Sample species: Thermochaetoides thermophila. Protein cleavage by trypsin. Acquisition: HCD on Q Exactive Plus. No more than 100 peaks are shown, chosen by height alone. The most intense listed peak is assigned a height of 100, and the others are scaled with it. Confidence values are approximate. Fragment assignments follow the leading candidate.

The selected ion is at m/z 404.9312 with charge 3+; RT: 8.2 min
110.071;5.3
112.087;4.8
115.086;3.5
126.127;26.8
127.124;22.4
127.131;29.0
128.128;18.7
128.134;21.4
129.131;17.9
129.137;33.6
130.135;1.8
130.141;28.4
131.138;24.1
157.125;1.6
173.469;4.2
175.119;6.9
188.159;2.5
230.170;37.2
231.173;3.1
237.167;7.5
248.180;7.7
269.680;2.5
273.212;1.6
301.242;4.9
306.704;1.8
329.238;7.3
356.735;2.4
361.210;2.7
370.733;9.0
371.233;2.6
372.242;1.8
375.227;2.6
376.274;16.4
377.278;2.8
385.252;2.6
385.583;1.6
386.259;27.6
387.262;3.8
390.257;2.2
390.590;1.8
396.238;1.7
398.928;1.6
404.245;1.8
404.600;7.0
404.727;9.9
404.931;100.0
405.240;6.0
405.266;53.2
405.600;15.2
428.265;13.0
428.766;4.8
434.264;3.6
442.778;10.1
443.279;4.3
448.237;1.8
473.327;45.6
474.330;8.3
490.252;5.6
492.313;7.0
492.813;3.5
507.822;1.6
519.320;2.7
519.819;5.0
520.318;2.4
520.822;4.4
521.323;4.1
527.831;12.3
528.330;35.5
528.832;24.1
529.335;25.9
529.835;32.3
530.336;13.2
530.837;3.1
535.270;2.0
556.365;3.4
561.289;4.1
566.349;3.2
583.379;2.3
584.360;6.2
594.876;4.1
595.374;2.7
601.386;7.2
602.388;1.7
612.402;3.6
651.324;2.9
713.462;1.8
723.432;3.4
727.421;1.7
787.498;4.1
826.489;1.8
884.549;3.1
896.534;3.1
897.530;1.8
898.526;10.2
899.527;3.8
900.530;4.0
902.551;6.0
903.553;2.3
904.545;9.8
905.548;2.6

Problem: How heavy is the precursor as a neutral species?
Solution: The m/z less the proton mass (1.00728), all multiplied by 3, is 1211.772 Da.

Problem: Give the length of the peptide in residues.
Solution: Its length is 7 residues.

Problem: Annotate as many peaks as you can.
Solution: 376.274 y1, 473.327 y2, 237.167 y2 2+, 884.549 y6, 442.778 y6 2+, 329.238 b1, 386.259 b2, 584.360 b4, 370.733 b5 2+, 612.402 y3-NH3, 306.704 y3-NH3 2+, 356.735 y4-H2O 2+, 434.264 y6-NH3 2+, 566.349 b4-H2O, 723.432 b5-NH3, 301.242 a1, 556.365 a4, 398.928 precursor-H2O 3+, 404.931 precursor 3+, 112.087 immonium R-NH3, 230.170 whole tag, 126.127 reporter, 127.124 reporter, 127.131 reporter, 128.128 reporter, 128.134 reporter, 129.131 reporter, 129.137 reporter, 130.135 reporter, 130.141 reporter, 131.138 reporter, 231.173 whole tag isotope, 371.233 b5 2+ isotope, 377.278 y1 isotope, 387.262 b2 isotope, 405.266 precursor 3+ isotope, 405.600 precursor 3+ 2nd isotope, 443.279 y6 2+ isotope, 474.330 y2 isotope

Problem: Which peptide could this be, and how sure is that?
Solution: (tmt)-VGPTRPK(tmt) (prob. 90%)

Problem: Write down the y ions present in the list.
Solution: y1, y2 and y6.

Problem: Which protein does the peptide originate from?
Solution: Capsule polysaccharide biosynthesis protein (CTHT_0064160, G0SEL4, Chaetomium thermophilum), residues 218 to 224.

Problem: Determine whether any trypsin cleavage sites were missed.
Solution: Zero.

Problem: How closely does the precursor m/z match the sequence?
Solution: Expected m/z 404.9325; deviation -3.1 ppm.